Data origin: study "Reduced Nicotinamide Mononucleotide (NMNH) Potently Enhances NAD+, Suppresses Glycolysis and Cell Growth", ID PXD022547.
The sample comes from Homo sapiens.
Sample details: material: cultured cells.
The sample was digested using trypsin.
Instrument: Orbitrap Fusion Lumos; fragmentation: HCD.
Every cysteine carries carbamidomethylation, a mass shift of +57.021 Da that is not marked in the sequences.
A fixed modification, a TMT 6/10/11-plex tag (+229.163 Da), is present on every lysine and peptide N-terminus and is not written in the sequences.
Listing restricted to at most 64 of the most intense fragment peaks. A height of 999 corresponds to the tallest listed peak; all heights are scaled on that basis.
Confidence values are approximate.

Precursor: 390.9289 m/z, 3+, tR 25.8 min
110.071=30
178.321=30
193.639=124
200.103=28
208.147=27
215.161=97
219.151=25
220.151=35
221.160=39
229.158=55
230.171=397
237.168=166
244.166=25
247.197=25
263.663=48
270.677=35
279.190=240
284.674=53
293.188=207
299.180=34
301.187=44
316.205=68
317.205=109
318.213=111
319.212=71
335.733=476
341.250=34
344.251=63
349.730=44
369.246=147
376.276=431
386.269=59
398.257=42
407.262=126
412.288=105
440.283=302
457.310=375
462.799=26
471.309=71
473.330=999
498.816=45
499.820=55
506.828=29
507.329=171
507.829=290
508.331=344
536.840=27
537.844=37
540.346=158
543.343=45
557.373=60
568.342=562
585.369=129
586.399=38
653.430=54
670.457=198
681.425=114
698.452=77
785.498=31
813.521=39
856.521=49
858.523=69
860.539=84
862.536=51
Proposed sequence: ARAVAPK (confidence 0.55); alternatively other (confidence 0.45)
Explained peaks: b2-H2O^2 220.151 | b2^2 229.158 | intact tag 230.171 | y2^2 237.168 | b5^2 349.730 | y1 376.276 | b6^2 398.257 | b2-NH3 440.283 | b2 457.310 | y2 473.330 | a5 670.457 | b5-NH3 681.425 | b5 698.452